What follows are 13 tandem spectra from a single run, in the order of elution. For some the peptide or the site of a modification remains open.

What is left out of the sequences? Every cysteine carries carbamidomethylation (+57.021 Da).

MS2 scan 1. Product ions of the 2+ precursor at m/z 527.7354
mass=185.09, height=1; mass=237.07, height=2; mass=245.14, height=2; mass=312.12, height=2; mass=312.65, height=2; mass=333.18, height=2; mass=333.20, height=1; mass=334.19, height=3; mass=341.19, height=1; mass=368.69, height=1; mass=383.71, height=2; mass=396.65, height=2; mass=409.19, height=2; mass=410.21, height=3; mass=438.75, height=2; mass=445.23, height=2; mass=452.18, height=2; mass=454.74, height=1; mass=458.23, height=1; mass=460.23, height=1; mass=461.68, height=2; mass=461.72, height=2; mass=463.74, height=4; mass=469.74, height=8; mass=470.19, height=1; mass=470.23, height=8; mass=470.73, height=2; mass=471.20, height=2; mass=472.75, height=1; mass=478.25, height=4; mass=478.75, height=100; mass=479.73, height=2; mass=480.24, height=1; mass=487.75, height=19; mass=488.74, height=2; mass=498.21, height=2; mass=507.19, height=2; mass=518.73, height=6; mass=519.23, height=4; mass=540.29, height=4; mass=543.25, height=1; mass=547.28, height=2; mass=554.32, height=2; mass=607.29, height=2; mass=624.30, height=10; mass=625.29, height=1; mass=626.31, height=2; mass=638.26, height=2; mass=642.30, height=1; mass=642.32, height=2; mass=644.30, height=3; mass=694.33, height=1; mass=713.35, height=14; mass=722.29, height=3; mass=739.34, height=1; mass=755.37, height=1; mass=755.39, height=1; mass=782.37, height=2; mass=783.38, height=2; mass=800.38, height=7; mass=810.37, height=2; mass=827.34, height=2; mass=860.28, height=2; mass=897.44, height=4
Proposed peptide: RSPS[Phospho]VDSAR (80%); or RS[Phospho]PSVDSAR (15%)
Ion assignments for the leading candidate: 478.75: prec-H3PO4++; 713.35: y(7)-H3PO4+; 624.30: b(6)-H3PO4+; 800.38: y(8)-H3PO4+; 518.73: prec-H2O++; 519.23: prec-NH3++; 410.21: b(4)-H3PO4+; 722.29: b(6)+; 333.18: y(3)+; 396.65: b(7)-NH3++; 782.37: b(8)-H3PO4+; 547.28: y(5)+; 341.19: b(3)+

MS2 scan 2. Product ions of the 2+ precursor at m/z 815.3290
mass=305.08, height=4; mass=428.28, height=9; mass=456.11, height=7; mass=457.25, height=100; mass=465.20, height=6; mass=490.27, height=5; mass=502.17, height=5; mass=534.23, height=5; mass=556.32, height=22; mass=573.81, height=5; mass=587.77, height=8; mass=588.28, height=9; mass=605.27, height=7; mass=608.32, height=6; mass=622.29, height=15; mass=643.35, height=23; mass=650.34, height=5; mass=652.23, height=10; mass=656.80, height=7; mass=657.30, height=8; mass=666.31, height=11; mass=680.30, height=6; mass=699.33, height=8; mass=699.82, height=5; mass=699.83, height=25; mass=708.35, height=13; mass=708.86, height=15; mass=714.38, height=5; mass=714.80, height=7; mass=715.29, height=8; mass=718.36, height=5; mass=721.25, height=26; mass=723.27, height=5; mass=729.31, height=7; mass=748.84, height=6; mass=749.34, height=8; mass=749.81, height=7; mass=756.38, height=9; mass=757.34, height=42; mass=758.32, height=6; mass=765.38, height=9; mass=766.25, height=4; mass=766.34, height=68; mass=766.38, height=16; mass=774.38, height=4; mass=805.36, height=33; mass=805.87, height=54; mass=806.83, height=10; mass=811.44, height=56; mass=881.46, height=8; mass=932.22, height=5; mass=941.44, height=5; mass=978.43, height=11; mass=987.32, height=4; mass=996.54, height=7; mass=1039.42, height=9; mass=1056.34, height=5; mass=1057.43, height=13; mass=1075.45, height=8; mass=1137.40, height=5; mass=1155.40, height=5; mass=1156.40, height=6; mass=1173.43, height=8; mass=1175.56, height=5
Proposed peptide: NSSS[Phospho]PVS[Phospho]PASVPGQR (95%)
Calculated mass: 1628.6597 Da
Mass error: -10.0 ppm
Explained intensity: 51%
Residues whose order the peaks leave open: S3-S4, P5-V6, P12-R15
Ion assignments: 457.25: y(4)+; 766.34: prec-H3PO4++; 811.44: y(8)+; 721.25: b(7)-H3PO4+; 643.35: y(6)+; 556.32: y(5)+; 622.29: y(12)-H3PO4++; 978.43: y(9)+; 806.83: prec-NH3++; 652.23: b(6)+; 588.28: y(11)++ isotope; 587.77: y(11)++; 1173.43: b(11)+; 1075.45: b(11)-H3PO4+; 456.11: b(4)+; 714.80: y(13)++; 749.81: y(14)-NH3++; 1156.40: b(11)-NH3+; 758.32: y(14)++; 1155.40: b(11)-H2O+; 1056.34: b(10)-H2O+; 490.27: y(10)-H3PO4++; 714.38: y(7)+; 987.32: b(9)+

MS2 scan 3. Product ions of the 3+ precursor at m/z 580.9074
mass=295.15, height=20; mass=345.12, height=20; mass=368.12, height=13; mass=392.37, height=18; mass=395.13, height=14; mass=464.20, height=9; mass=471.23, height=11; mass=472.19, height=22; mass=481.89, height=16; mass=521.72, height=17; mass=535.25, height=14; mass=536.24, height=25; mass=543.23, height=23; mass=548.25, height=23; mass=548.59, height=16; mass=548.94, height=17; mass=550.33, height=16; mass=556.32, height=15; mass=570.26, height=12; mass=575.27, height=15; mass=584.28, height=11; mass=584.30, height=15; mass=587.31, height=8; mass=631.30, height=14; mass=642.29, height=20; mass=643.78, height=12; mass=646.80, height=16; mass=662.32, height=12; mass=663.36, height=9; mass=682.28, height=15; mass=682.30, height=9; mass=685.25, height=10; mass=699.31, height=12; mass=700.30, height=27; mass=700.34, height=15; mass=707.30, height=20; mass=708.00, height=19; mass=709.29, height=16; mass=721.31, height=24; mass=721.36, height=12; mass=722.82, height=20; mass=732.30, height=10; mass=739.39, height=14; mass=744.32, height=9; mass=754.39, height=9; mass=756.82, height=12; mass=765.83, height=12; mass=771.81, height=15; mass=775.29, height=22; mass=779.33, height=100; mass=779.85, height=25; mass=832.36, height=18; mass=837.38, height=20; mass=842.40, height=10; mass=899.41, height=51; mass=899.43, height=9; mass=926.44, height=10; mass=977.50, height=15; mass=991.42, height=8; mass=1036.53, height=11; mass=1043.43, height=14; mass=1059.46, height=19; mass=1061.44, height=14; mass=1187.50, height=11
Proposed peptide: LSNSS[Phospho]LCSIEEEHR (30%); or LS[Phospho]NSSLCSIEEEHR (30%); or LSNS[Phospho]SLCSIEEEHR (30%)
Ion assignments for the leading candidate: 775.29: b(13)-NH3++; 295.15: y(2)-NH3+; 1059.46: y(8)+; 521.72: y(8)-NH3++; 584.30: b(6)-H3PO4+; 682.28: b(6)+; 699.31: y(5)+; 570.26: y(4)+; 899.43: y(7)+

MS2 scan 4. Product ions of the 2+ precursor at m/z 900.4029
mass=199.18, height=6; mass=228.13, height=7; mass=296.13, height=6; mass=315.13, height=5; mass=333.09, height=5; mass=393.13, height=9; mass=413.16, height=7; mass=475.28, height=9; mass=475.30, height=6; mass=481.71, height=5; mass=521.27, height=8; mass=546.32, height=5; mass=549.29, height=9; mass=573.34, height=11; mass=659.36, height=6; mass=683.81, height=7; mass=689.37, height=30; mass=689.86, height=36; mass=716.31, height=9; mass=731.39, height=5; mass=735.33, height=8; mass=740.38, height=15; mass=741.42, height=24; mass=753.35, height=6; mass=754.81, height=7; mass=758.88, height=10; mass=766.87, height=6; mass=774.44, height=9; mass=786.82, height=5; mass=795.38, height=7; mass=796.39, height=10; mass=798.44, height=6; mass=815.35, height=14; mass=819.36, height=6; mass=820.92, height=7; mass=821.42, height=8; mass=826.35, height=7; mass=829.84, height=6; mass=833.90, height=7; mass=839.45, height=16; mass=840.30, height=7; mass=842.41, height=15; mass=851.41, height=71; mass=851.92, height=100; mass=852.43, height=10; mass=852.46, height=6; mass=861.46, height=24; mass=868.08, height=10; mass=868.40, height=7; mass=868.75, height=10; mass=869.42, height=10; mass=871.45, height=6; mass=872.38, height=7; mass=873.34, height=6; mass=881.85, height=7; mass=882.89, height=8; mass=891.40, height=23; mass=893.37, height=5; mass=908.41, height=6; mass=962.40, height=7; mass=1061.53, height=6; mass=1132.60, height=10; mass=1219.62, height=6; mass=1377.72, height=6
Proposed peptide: GQGTAS[Phospho]SGNVSDLAQTVK (35%); or GQGTASS[Phospho]GNVSDLAQTVK (30%); or GQGT[Phospho]ASSGNVSDLAQTVK (20%)
Ion assignments for the leading candidate: 851.92: prec-H3PO4++ isotope; 851.41: prec-H3PO4++; 861.46: y(8)+; 891.40: prec-H2O++; 758.88: y(16)-H3PO4++; 774.44: y(7)+; 475.28: y(4)+; 840.30: b(9)+; 546.32: y(5)+

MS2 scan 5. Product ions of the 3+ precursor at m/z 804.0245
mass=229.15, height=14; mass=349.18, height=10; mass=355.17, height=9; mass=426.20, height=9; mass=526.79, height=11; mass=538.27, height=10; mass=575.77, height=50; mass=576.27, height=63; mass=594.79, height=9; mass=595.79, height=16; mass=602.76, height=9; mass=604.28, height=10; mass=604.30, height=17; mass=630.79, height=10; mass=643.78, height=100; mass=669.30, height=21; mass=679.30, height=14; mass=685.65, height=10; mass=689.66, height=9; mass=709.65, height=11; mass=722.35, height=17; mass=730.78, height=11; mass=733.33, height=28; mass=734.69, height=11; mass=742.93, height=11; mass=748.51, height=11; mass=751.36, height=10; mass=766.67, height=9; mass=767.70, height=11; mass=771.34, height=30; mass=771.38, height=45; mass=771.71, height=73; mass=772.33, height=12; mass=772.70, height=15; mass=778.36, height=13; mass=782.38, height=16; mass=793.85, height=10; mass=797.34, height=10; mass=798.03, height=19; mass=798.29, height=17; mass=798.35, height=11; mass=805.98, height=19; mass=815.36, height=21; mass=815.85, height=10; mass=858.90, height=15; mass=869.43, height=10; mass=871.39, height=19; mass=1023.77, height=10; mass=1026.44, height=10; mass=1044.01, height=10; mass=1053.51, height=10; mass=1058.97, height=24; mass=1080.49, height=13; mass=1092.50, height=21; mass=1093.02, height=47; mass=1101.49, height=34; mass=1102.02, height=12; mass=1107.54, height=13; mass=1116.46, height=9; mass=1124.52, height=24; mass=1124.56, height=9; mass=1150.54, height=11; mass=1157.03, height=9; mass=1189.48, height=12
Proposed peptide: AHSLMELSPSAPPGGS[Phospho]PHLDSSR (90%)
Calculated mass: 2409.0784 Da
Mass error: -11.1 ppm
Explained intensity: 44%
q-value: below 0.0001
Residues whose order the peaks leave open: A1-H2, S3-E6, P9-S10, P13-D20, S21-R23
Ion assignments: 643.78: y(12)++; 771.71: prec-H3PO4+++ isotope; 771.38: prec-H3PO4+++; 1101.49: y(21)++; 771.34: y(15)++; 1124.52: b(11)+; 669.30: b(6)+; 1092.50: y(21)-H2O++; 798.03: prec-H2O+++; 871.39: y(17)++; 722.35: y(15)-H3PO4++; 782.38: b(7)+; 679.30: y(13)++; 1189.48: y(11)+; 798.35: prec-NH3+++; 349.18: y(3)+; 1053.51: b(10)+; 751.36: b(16)-H3PO4++; 869.43: b(8)+; 594.79: y(12)-H3PO4++; 426.20: b(8)-H2O++

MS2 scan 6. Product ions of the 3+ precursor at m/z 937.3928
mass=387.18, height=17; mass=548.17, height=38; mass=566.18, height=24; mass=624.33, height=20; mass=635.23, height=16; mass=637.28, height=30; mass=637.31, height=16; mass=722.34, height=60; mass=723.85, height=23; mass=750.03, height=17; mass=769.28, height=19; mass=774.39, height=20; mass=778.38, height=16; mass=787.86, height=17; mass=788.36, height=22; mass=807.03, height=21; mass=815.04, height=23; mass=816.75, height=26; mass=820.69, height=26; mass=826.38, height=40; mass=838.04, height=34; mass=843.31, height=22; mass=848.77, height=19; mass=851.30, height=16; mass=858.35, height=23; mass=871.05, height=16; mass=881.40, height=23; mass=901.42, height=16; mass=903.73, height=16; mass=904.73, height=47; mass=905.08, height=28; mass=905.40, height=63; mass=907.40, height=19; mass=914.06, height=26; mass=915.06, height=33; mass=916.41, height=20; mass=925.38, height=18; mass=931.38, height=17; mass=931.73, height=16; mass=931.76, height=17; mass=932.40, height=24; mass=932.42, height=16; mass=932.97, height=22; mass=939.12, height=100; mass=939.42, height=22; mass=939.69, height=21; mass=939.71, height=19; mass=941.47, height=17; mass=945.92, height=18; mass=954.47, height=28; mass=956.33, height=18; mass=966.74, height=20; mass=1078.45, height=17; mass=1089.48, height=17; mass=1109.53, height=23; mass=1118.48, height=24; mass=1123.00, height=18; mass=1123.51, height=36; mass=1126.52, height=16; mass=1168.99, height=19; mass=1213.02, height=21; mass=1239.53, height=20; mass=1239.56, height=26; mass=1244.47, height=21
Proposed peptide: AES[Phospho]PTPGMAQGMEPGAGQEGAM[Oxidation]FVHAR (50%); or AESPT[Phospho]PGMAQGMEPGAGQEGAM[Oxidation]FVHAR (10%)
Ion assignments for the leading candidate: 722.34: y(14)++; 904.73: prec-H3PO4+++; 548.17: b(5)-H2O+; 1123.51: y(22)++ isotope; 566.18: b(5)+; 815.04: y(24)+++; 1213.02: y(24)-H2O++; 1123.00: y(22)++; 931.38: prec-H2O+++; 931.73: prec-NH3+++; 851.30: b(8)+

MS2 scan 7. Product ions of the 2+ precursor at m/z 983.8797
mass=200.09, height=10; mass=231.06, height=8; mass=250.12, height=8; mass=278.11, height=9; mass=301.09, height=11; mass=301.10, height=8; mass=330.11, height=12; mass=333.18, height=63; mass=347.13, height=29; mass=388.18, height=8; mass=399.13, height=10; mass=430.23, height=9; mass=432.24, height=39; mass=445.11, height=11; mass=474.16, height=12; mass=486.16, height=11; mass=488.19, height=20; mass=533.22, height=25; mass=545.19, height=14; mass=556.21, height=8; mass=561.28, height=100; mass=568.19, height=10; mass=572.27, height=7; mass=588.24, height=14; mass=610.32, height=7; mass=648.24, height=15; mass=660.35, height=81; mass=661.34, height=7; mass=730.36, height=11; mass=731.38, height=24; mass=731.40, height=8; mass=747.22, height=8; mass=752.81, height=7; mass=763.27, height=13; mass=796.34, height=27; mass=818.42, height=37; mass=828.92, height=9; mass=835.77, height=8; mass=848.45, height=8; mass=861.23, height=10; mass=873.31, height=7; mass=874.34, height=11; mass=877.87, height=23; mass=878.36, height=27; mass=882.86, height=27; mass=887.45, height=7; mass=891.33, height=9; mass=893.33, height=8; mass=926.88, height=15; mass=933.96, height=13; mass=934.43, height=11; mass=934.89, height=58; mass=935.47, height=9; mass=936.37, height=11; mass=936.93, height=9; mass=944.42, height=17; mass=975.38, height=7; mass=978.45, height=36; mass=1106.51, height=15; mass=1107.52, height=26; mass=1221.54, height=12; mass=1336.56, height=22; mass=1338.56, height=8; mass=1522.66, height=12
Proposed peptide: NYS[Phospho]WDDQCSAVEVGEK (99%)
Calculated mass: 1965.7452 Da
Mass error: -0.2 ppm
Explained intensity: 64%
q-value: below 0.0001
Residues whose order the peaks leave open: N1-Y2, G14-K16
Ion assignments: 561.28: y(5)+; 660.35: y(6)+; 333.18: y(3)+; 934.89: prec-H3PO4++; 432.24: y(4)+; 818.42: y(8)+; 978.45: y(9)+; 347.13: b(3)-H3PO4+; 796.34: y(14)-H3PO4++; 878.36: y(15)-H3PO4++ isotope; 533.22: b(4)-H3PO4+; 877.87: y(15)-H3PO4++; 1336.56: y(12)+; 648.24: b(5)-H3PO4+; 1106.51: y(10)+; 545.19: WDDQ internal; 763.27: b(6)-H3PO4+; 1522.66: y(13)+; 1221.54: y(11)+; 445.11: b(3)+; 861.23: b(6)+; 891.33: b(7)-H3PO4+; 278.11: b(2)+; 231.06: DD internal; 731.40: y(7)+; 250.12: a(2)+; 975.38: prec-NH3++; 752.81: y(13)-H2O++

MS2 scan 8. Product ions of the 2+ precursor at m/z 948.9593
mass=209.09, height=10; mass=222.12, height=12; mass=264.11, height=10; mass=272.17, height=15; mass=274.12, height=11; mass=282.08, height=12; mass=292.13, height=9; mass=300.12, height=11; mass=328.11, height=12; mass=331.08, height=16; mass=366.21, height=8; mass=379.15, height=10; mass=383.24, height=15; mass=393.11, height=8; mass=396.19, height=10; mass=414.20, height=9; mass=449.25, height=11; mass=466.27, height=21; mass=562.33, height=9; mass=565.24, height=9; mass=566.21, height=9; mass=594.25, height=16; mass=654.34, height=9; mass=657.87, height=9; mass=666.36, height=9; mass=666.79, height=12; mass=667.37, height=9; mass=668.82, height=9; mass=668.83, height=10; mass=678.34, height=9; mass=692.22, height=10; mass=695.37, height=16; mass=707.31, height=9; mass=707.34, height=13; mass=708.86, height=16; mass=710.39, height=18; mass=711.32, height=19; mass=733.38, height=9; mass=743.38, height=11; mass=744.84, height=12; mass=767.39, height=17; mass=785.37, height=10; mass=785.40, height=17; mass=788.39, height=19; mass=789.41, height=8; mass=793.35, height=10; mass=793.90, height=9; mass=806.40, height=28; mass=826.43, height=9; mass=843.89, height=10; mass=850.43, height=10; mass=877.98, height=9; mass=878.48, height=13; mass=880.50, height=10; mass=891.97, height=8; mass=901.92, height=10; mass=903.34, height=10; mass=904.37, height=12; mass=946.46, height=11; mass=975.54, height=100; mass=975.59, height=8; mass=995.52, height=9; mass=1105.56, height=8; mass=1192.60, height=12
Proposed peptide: LVTS[Phospho]PQSEPPAPFPPPR (95%)
Calculated mass: 1895.9183 Da
Mass error: -7.5 ppm
Explained intensity: 31%
Residues whose order the peaks leave open: L1-S4, P5-S7, P10-A11, P12-F13, P16-R17
Ion assignments: 975.54: y(9)+; 466.27: y(4)+; 710.39: y(6)+; 708.86: y(13)++; 695.37: b(7)-H3PO4+; 272.17: y(2)+; 878.48: y(8)+; 904.37: b(8)-H2O+; 743.38: y(14)-H3PO4++; 449.25: y(4)-NH3+; 793.35: b(7)+; 793.90: y(15)-H3PO4++; 393.11: S[Phospho]PQ internal

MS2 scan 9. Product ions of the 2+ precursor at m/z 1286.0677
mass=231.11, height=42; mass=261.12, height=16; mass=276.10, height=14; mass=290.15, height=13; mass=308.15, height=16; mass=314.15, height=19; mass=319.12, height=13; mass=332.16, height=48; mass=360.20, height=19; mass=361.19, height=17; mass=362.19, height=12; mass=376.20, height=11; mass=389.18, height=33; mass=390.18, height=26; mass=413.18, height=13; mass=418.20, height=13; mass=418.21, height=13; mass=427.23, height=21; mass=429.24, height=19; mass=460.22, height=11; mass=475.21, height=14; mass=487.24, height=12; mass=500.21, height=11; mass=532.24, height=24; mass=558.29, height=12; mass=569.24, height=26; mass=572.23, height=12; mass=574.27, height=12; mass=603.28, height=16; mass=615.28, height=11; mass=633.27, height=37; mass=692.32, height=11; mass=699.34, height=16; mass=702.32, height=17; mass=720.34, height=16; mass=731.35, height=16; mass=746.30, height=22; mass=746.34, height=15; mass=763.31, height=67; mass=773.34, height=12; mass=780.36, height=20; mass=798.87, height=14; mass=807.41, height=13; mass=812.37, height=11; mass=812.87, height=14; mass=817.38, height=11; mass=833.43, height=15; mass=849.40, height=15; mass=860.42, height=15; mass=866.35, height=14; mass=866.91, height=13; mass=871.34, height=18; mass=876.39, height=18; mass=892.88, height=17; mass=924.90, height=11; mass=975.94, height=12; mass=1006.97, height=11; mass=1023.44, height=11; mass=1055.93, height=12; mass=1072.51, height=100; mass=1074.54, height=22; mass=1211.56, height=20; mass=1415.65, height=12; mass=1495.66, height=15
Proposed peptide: VMTIPYQPM[Oxidation]PASS[Phospho]PVICAGGQDR (80%); or VMTIPYQPM[Oxidation]PAS[Phospho]SPVICAGGQDR (10%)
Ion assignments for the leading candidate: 1072.51: y(10)+; 763.31: y(7)+; 332.16: b(3)+; 231.11: b(2)+; 633.27: PYQPM[Oxidation] internal; 389.18: PYQ internal; 532.24: y(5)+; 746.30: y(7)-NH3+; 427.23: b(4)-H2O+; 314.15: b(3)-H2O+; 876.39: y(8)+; 603.28: y(6)+; 833.43: b(7)+; 290.15: y(2)+; 418.21: y(3)+; 924.90: y(17)-H2O++

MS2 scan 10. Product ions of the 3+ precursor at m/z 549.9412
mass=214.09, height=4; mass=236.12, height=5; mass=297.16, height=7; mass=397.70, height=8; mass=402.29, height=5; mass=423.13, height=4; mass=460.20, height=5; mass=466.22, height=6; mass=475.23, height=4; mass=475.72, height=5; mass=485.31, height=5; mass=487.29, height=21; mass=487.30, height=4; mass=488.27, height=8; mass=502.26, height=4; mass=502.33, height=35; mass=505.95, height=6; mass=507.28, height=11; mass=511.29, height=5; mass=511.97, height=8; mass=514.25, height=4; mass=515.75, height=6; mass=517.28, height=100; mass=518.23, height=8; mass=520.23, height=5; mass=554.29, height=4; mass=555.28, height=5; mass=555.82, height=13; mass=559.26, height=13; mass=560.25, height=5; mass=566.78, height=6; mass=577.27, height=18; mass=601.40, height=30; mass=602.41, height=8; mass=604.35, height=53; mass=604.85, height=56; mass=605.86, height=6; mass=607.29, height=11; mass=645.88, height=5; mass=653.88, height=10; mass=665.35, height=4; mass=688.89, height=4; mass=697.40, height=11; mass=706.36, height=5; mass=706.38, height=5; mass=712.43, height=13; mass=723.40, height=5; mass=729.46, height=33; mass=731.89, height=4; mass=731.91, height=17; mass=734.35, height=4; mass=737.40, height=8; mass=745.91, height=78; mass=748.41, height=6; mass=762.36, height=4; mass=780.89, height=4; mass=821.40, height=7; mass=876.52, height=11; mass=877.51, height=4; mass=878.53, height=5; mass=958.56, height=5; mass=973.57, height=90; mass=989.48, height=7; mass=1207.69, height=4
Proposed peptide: SS[Phospho]SVPHPFQVTLLR (85%); or SSS[Phospho]VPHPFQVTLLR (5%); or S[Phospho]SSVPHPFQVTLLR (5%)
Calculated mass: 1646.8182 Da
Mass error: -9.9 ppm
Explained intensity: 65%
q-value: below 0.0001
Residues whose order the peaks leave open: T11-R14
Ion assignments for the leading candidate: 517.28: prec-H3PO4+++; 973.57: y(8)+; 604.85: y(10)++ isotope; 604.35: y(10)++; 502.33: y(4)+; 729.46: y(6)+; 601.40: y(5)+; 487.29: y(8)++; 577.27: b(6)-H3PO4+; 731.91: y(13)-H3PO4++; 555.82: y(9)++; 712.43: y(6)-NH3+; 607.29: PHPFQ internal; 697.40: y(12)++; 876.52: y(7)+; 653.88: y(11)++; 821.40: b(8)-H3PO4+; 706.36: PHPFQV internal; 460.20: b(8)++; 485.31: y(4)-NH3+; 475.23: b(9)-H3PO4++; 688.89: y(12)-NH3++; 1207.69: y(10)+; 780.89: y(13)++; 423.13: b(4)-H2O+

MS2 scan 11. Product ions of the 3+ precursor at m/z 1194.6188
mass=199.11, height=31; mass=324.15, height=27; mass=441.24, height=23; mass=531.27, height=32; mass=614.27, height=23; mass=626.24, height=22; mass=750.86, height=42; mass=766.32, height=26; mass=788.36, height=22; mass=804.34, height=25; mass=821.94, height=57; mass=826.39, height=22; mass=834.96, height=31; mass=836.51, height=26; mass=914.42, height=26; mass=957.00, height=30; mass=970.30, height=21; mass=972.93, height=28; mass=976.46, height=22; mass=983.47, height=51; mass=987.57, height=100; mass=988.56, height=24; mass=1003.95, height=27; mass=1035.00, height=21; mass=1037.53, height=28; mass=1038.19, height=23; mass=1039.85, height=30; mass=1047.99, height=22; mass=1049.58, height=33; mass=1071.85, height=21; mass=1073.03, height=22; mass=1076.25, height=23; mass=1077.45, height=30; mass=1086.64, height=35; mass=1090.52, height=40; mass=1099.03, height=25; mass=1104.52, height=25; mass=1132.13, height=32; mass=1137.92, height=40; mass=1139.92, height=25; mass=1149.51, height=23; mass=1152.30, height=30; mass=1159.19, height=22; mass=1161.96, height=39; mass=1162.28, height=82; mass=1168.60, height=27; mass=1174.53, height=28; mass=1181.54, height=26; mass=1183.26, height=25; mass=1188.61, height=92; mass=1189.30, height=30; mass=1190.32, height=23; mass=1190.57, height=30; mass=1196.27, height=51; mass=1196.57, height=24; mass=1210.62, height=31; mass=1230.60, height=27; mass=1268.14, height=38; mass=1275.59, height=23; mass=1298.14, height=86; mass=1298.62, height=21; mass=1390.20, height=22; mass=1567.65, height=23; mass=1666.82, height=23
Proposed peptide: T[Phospho]ASPLPLRPDAPVEKSPEETATQVPSLESLTLK (25%); or TASPLPLRPDAPVEKS[Phospho]PEETATQVPSLESLTLK (20%); or TAS[Phospho]PLPLRPDAPVEKSPEETATQVPSLESLTLK (5%)
Ion assignments for the leading candidate: 987.57: y(9)+; 1188.61: prec-H2O+++; 1298.14: b(24)++; 1161.96: prec-H3PO4+++; 1086.64: y(10)+; 1390.20: b(26)++

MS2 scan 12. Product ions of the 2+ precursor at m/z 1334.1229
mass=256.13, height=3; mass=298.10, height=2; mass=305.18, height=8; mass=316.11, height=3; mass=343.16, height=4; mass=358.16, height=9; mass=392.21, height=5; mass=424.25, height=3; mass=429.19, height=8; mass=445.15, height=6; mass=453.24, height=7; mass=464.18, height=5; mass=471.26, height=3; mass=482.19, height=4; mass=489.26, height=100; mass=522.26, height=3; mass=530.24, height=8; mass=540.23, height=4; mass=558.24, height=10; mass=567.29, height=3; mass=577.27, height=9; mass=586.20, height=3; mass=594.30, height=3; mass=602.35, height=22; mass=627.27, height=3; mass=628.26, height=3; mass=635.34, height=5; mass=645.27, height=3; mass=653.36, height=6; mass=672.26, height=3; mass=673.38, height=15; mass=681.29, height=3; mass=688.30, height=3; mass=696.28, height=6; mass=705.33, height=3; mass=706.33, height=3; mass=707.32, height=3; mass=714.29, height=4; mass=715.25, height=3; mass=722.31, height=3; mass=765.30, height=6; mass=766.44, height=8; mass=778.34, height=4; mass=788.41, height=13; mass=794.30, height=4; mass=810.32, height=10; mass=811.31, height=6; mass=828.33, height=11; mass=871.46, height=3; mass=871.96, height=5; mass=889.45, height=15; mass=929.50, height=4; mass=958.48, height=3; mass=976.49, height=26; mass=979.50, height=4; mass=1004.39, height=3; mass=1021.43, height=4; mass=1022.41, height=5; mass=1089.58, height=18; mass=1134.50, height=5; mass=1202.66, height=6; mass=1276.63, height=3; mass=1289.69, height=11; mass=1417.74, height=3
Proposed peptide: LEDAESS[Phospho]NPNLQSLLSTDALPSASK (95%)
Calculated mass: 2666.2324 Da
Mass error: -0.4 ppm
Explained intensity: 72%
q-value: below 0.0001
Residues whose order the peaks leave open: L1-D3, S7-N8, P9-L11, A23-K25
Ion assignments: 489.26: y(5)+; 976.49: y(10)+; 602.35: y(6)+; 1089.58: y(11)+; 889.45: y(9)+; 673.38: y(7)+; 788.41: y(8)+; 1289.69: y(13)+; 828.33: b(8)-H3PO4+; 558.24: b(5)+; 358.16: b(3)+; 530.24: a(5)+; 429.19: b(4)+; 305.18: y(3)+; 453.24: PNLQ internal; 1202.66: y(12)+; 653.36: PNLQSL internal; 445.15: EDAE internal; 871.96: y(17)++ isotope; 392.21: y(4)+; 343.16: PSAS internal; 540.23: b(5)-H2O+; 714.29: b(7)-H3PO4+; 471.26: y(5)-H2O+; 645.27: b(6)+; 958.48: y(10)-H2O+; 1417.74: y(14)+; 316.11: EDA internal; 256.13: PSA internal; 871.46: y(17)++; 298.10: EDA-H2O internal

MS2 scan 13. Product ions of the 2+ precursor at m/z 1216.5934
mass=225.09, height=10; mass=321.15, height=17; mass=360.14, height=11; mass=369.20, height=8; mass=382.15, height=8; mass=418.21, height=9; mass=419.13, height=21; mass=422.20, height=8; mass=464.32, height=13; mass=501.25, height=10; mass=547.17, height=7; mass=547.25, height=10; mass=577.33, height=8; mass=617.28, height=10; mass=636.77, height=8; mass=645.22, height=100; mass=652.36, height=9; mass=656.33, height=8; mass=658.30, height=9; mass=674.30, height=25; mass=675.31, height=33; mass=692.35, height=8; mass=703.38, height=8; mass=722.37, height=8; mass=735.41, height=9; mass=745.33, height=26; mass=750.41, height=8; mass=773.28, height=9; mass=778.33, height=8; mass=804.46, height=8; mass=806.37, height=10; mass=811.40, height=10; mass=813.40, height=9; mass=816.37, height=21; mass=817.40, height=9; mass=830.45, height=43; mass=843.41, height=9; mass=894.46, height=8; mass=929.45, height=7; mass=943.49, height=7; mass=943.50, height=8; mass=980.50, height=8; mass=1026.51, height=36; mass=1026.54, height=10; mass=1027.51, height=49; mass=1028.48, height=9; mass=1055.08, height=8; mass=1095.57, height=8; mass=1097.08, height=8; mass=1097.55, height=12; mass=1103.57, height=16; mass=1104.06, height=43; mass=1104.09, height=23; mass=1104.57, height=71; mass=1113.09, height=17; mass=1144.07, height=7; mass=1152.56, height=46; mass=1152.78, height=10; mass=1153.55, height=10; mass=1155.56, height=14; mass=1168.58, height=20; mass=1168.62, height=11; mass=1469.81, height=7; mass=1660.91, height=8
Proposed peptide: GAPPGS[Phospho]PEPPALLAAPLAAGACPGGR (90%)
Calculated mass: 2431.1719 Da
Mass error: +0.1 ppm
Explained intensity: 44%
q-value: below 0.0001
Residues whose order the peaks leave open: G1-A2, P3-S6, P7-E8, P9-L13, A21-R26
Ion assignments: 645.22: PPGS[Phospho]PE internal; 1152.56: y(24)++; 830.45: y(18)++; 1026.51: y(11)+; 675.31: b(8)-H3PO4+; 745.33: y(8)+; 674.30: y(7)+; 419.13: PPGS[Phospho] internal; 816.37: y(9)+; 1168.58: y(13)+; 1103.57: y(24)-H3PO4++; 1097.55: y(12)+; 617.28: y(6)+; 773.28: b(8)+; 1660.91: b(19)-H3PO4+; 943.50: y(20)++; 929.45: y(10)+; 1144.07: y(24)-NH3++

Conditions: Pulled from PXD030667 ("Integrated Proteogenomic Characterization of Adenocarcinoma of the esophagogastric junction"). This one is from Homo sapiens. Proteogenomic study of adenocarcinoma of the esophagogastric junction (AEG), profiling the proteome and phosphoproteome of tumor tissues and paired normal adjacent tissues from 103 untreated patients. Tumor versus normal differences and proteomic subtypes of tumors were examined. The digesting enzyme was trypsin. Spectrometer: autoflex.